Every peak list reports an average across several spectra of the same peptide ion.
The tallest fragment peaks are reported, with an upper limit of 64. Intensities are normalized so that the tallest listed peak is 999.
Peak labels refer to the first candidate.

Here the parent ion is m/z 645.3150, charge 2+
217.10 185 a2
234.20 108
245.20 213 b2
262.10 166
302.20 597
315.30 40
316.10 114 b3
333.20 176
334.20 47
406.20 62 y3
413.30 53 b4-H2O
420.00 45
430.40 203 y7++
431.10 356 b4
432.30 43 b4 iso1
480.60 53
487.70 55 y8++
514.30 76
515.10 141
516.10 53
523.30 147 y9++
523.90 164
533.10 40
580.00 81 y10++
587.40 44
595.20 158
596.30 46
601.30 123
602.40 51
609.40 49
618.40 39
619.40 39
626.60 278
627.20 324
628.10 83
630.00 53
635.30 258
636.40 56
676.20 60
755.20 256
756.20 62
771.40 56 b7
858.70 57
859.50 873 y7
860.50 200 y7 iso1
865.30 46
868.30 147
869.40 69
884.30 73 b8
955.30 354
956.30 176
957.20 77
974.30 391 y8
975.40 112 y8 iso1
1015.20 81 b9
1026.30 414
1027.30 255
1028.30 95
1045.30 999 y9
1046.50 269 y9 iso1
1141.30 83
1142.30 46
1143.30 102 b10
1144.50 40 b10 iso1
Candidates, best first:
#1 MIADPDQLMQK | almost certain
Modifications: none
Molecular formula: C54H92N14O18S2
Calculated monoisotopic mass: 1288.6155 Da
Intensity explained: 46%
Bonds covered: 8 of 10
Protein match: Probable vesicular-fusion protein sec17 homolog (sec17, Q9P4X4)

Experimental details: Sample origin: Schizosaccharomyces pombe. Fragmentation used: CID. MS2 resolution: low (0.5 m/z tolerance).